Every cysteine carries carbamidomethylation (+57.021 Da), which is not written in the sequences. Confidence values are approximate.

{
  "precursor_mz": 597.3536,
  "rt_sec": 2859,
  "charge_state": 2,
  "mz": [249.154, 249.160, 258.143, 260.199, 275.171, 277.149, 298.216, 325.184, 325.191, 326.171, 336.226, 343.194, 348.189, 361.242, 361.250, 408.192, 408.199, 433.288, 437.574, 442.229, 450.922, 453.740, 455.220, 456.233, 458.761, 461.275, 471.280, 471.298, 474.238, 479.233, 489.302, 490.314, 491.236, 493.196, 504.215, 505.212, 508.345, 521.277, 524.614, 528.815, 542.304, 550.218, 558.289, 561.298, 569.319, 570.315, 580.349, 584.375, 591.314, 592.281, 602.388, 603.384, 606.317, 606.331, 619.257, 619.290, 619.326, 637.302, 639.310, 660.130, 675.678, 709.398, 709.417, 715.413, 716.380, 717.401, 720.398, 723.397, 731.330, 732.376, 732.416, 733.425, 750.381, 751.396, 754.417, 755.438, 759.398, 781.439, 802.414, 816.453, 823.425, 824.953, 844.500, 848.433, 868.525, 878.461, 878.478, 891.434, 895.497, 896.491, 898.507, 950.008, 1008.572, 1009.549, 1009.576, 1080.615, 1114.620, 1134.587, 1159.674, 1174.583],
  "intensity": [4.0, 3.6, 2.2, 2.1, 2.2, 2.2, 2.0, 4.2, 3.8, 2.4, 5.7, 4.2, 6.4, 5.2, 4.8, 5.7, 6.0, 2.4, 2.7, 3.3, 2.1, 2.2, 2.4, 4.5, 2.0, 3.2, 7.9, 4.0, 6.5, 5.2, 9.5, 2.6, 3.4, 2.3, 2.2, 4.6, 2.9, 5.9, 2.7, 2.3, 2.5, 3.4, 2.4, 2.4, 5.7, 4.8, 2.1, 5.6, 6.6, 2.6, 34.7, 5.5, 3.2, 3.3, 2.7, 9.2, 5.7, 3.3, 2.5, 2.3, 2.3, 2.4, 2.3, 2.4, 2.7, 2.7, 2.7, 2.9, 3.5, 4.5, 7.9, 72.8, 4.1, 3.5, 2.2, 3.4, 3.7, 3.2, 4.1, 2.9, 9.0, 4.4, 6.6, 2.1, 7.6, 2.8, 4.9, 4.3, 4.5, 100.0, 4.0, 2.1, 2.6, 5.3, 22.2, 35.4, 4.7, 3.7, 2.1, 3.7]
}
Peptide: IAIYMIQTIK [0.99]
PTMs: none | Formula: C56H96N12O14S | Monoisotopic mass: 1192.6890 Da | Bond coverage: 8 of 9
Fragment assignments:
260.199,y2+
298.216,b3+
348.189,AIY internal
361.242,y3+
408.192,IYM internal
461.275,b4+
471.298,y4-H2O+
474.238,MIQT internal
479.233,AIYM internal
489.302,y4+
521.277,IYMI internal
584.375,y5-H2O+
602.388,y5+
715.413,y6-H2O+
733.425,y6+
878.478,y7-H2O+
896.491,y7+
1009.576,y8+
1080.615,y9+

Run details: Organism(s): Chryseobacterium nematophagum. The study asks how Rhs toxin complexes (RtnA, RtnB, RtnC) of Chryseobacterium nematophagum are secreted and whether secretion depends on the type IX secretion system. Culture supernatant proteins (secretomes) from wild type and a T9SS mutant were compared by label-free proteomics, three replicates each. Sample conditions: material: culture supernatant (secreted proteins); genotype: wild type; time: overnight culture; extract: TCA precipitation. The digestion used trypsin. The spectra were recorded on timsTOF HT.